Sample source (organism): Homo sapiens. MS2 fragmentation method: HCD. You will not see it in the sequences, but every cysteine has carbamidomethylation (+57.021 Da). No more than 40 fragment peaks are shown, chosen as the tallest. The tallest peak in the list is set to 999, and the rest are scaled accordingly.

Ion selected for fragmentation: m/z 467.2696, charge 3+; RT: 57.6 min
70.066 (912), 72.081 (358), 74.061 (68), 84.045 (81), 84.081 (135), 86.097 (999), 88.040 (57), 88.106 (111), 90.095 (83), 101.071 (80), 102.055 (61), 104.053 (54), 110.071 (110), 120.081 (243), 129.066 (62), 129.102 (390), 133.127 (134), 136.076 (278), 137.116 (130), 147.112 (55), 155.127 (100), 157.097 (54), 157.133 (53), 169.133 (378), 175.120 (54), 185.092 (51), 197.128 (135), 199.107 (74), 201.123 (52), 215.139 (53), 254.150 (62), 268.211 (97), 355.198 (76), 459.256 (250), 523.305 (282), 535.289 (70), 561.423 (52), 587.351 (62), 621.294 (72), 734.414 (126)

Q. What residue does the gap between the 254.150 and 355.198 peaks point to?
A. The residue matching the gap of 101.048 is threonine (T), residue mass 101.048.

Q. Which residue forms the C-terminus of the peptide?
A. K, that is, lysine.

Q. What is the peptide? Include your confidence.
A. PVGTPTIFKPQSK (very strong, 99%)

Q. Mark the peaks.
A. 86.097 (imm. L/I) | 70.066 (imm. P) | 129.102 (y1-H2O) | 169.133 (a2) | 72.081 (imm. V) | 523.305 (y9++) | 459.256 (y4) | 120.081 (imm. F) | 84.081 (imm. K-NH3) | 197.128 (b2) | 734.414 (y6) | 84.045 (imm. Q-NH3) | 101.071 (imm. Q) | 355.198 (b4) | 199.107 (internal TP) | 535.289 (b6-H2O) | 74.061 (y1++) | 254.150 (b3) | 587.351 (y5) | 147.112 (y1) | 157.097 (internal VG) | 215.139 (internal TI)

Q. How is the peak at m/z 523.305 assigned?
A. Ion y9++ is the peak at m/z 523.305: the last 9 residues (PTIFKPQSK), charge 2+.

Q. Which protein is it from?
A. Proliferation marker protein Ki-67 (MKI67, P46013), residues 2228 to 2240.

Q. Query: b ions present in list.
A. b2, b3 and b4.